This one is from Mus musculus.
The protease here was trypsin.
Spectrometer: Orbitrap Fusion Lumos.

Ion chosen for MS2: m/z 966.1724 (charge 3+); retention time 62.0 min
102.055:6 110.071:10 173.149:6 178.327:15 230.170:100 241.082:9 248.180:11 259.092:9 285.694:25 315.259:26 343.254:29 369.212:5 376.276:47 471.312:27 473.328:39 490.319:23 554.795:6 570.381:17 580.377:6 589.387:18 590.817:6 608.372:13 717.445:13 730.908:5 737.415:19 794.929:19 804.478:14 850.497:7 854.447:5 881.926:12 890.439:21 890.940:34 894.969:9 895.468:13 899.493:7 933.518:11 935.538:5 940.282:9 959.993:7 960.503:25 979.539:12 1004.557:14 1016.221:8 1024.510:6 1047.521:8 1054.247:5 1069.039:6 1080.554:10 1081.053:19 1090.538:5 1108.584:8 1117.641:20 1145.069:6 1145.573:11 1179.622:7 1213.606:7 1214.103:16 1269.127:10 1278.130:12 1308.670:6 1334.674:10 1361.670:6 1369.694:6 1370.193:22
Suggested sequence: (tmt)-IQHELEEAEERADIAESQVNK(tmt)
Probability: 50%
Alternatives: (tmt)-LQHELEEAEERADIAESQVNK(tmt) - 50%
Observed mass: 2895.495 Da
Ion assignments for the first candidate:
ion	m/z
immonium E	102.055
immonium H	110.071
intact tag	230.170
int. EE-H2O	241.082
int. EE	259.092
a1	315.259
b1	343.254
b4²⁺	369.212
y1	376.276
b2	471.312
y2	490.319
b7²⁺	554.795
a3	580.377
y3	589.387
b3	608.372
y4	717.445
b4	737.415
y12²⁺	794.929
y5	804.478
b5	850.497
b13-NH3²⁺	881.926
b13²⁺	890.439
b13²⁺+i	890.940
y14²⁺	894.969
y14²⁺+i	895.468
y6	933.518
prec-NH3³⁺	960.503
b6	979.539
y7	1004.557
y17²⁺	1080.554
y17²⁺+i	1081.053
b17²⁺	1090.538
b7	1108.584
y8	1117.641
y18²⁺	1145.069
y18²⁺+i	1145.573
b8	1179.622
y19²⁺	1213.606
y19²⁺+i	1214.103
y20-NH3²⁺	1269.127
b9	1308.670